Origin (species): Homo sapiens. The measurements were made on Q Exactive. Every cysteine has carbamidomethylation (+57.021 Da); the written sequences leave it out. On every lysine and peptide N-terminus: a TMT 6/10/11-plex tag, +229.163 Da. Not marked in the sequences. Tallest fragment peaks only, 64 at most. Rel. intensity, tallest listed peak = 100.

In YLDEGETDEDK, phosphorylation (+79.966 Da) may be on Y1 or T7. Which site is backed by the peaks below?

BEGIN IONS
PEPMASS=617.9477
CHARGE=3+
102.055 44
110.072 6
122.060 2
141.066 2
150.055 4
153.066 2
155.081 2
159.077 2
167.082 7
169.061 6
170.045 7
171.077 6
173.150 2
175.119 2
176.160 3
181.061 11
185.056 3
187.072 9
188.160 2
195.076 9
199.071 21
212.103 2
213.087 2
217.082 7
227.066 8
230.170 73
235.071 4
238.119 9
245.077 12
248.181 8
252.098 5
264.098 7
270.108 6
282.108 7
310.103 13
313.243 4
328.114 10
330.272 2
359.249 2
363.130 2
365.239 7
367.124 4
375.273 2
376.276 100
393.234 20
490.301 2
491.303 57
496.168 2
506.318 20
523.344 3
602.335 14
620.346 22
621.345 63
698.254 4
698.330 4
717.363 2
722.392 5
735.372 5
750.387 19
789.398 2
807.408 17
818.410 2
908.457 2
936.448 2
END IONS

T7 is the site: YLDEGET(+79.97)DEDK. Ion evidence (b1 at 393.234, b2 at 506.318 and b3 at 621.345) fits T7, not Y1.

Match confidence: very high, 99%
Peak assignments: 376.276 -> y1; 491.303 -> y2; 620.346 -> y3; 735.372 -> y4; 393.234 -> b1; 506.318 -> b2; 621.345 -> b3; 750.387 -> b4; 807.408 -> b5; 936.448 -> b6; 359.249 -> y1-NH3; 602.335 -> y3-H2O; 717.363 -> y4-H2O; 818.410 -> y5-H3PO4; 789.398 -> b5-H2O; 365.239 -> a1; 722.392 -> a4; 908.457 -> a6; 159.077 -> internal-EG-CO; 169.061 -> internal-EG-H2O; 187.072 -> internal-EG; 217.082 -> internal-DE-CO; 227.066 -> internal-DE-H2O; 245.077 -> internal-DE; 102.055 -> E immonium; 230.170 -> tag ion